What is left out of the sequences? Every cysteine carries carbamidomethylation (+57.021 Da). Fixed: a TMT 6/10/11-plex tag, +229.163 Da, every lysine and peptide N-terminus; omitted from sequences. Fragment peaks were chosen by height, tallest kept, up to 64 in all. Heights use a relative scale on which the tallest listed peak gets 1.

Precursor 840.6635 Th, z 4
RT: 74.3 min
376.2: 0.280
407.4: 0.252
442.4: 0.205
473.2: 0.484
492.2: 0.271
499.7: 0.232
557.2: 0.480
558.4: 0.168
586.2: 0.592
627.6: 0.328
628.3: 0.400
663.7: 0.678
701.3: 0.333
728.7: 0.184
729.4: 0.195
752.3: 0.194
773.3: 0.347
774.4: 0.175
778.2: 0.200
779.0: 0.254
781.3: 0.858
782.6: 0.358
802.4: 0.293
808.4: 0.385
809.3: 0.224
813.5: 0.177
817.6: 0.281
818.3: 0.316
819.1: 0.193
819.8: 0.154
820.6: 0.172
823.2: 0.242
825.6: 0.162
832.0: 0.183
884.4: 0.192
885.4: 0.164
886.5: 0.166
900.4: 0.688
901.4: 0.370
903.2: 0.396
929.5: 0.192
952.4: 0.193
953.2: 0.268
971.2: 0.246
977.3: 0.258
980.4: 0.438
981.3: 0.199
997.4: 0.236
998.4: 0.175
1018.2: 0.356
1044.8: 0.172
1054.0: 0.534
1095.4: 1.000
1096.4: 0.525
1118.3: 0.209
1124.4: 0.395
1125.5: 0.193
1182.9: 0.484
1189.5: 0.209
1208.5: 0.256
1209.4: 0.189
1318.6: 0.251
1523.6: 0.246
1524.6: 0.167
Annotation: 1054.0 = y18²⁺ | 557.2 = b4 | 628.3 = b5 | 903.2 = y15²⁺ | 1018.2 = y17²⁺ | 773.3 = y6 | 407.4 = b7²⁺ | 997.4 = b9 | 1118.3 = y19²⁺ | 952.4 = y16²⁺ | 884.4 = b8 | 813.5 = b7 | 998.4 = b9+i | 774.4 = y6+i | 558.4 = b4+i | 886.5 = y7
Leading candidate: AQGAAQGAIQEAMVDTQDTEQTLNQVQER
Confidence in the match: good, 90%
Mods: only the fixed ones
Molecular formula: C134[13C]4H228N41[15N]O53S
Calculated mass: 3358.6262 Da
Error: -0.4 ppm
Share of listed intensity explained: 23%
Bond coverage: 12 of 28
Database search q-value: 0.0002
Precursor neutral mass: 3358.625 Da
Order not fixed by the main ion series: A1-A4, Q6-G7, D15-T22, N24-R29

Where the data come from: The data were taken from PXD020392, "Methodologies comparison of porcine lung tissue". The biological material was derived from Sus scrofa domesticus. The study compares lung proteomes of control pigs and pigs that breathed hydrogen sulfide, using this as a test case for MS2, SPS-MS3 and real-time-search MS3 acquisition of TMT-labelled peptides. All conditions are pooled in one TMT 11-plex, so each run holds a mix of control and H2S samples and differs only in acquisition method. Sample details: material: lung tissue; tmt mix: control and hydrogen sulfide inhalation lung samples; fraction: fraction 4. The proteins had been digested by trypsin. Instrument: Orbitrap Fusion Lumos (fragmentation by CID). Fragment m/z values are accurate only to about 0.5.